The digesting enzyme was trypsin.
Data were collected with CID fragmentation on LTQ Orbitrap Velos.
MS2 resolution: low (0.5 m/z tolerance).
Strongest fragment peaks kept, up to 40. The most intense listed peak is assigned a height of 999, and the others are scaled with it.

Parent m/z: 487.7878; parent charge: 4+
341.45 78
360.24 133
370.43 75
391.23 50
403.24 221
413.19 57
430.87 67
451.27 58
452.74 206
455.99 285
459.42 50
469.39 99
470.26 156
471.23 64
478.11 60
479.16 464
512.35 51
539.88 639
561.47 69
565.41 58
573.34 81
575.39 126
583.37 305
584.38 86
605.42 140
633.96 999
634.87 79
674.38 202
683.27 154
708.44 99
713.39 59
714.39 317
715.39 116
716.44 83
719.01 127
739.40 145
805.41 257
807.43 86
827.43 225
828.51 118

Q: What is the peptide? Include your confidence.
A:
#1 LVSLVAVGMPAEIPAPQKK [99%]

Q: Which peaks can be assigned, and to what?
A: 403.24 (y(3)), 391.23 (y(7)²⁺), 539.88 (y(10)²⁺), 605.42 (y(11)²⁺), 633.96 (y(12)²⁺), 683.27 (y(13)²⁺), 719.01 (y(14)²⁺), 413.19 (b(4)), 512.35 (b(5)), 583.37 (b(6)), 739.40 (b(8)), 565.41 (b(6)-H2O), 575.39 (b(12)-H2O²⁺), 455.99 (y(8)²⁺ or y(13)³⁺)